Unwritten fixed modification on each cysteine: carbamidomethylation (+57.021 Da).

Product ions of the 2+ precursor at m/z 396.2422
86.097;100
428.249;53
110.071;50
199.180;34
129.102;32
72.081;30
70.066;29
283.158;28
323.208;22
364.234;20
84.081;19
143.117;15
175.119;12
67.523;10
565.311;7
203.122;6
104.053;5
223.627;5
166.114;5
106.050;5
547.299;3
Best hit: IIHPPKS
Assignment confidence: medium, 80%
Also possible: another sequence or form, very low, 20%
Neutral mass: 790.470 Da
Annotated peaks: 86.10 Imm-L/I, 428.25 y4, 110.07 Imm-H, 199.18 a2, 70.07 Imm-P, 283.16 y5(2+), 323.21 int. PPK, 364.23 b3, 84.08 Imm-K-NH3, 565.31 y5, 106.05 y1, 547.30 y5-H2O

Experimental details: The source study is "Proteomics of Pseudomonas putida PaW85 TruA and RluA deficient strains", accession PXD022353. organism=Pseudomonas putida KT2440. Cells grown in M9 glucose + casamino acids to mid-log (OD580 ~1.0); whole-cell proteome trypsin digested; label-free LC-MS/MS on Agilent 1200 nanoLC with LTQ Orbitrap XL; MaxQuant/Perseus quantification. Peptides were generated by digestion with trypsin. Spectra from LTQ Orbitrap XL.